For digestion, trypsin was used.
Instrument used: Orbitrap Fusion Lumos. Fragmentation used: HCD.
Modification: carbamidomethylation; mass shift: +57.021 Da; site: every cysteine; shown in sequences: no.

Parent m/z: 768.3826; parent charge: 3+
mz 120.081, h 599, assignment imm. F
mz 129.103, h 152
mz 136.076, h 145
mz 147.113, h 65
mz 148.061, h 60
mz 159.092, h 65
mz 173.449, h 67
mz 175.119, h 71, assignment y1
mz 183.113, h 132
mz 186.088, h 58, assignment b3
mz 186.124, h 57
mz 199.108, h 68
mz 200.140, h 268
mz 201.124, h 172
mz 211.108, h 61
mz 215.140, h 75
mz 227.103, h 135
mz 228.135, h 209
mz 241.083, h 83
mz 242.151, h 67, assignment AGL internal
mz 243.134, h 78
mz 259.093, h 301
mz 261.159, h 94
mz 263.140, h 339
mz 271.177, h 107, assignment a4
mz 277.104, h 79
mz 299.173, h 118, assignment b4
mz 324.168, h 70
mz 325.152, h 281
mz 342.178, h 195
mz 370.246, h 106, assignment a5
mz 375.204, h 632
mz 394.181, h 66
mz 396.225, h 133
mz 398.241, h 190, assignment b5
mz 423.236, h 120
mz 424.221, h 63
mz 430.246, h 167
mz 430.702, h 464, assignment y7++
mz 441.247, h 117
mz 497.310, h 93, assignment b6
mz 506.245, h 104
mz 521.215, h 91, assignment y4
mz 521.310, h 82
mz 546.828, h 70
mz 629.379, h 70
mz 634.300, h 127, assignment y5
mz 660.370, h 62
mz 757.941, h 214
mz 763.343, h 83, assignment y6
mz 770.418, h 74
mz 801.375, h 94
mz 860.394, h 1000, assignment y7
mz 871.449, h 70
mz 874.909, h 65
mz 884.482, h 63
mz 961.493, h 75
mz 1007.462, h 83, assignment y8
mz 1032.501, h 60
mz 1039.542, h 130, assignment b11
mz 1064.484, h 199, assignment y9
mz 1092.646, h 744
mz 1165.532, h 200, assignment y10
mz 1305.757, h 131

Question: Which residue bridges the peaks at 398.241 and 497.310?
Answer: A difference of 99.069 is observed; it matches valine (V), residue mass 99.068.

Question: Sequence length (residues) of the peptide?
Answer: 22 residues long.

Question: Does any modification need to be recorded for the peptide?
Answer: Nope.

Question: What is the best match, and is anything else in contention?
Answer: GAGLVVADIQDVTGFPEICEGR (confidence 99%)

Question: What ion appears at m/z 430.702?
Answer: That's y7++ at m/z 430.702, in other words the last 7 residues (PEICEGR), charge 2+.

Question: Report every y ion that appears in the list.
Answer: y1, y4, y5, y6, y7, y8, y9 and y10.

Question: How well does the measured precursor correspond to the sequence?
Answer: The deviation from the calculated m/z of 768.3827 is -0.2 ppm.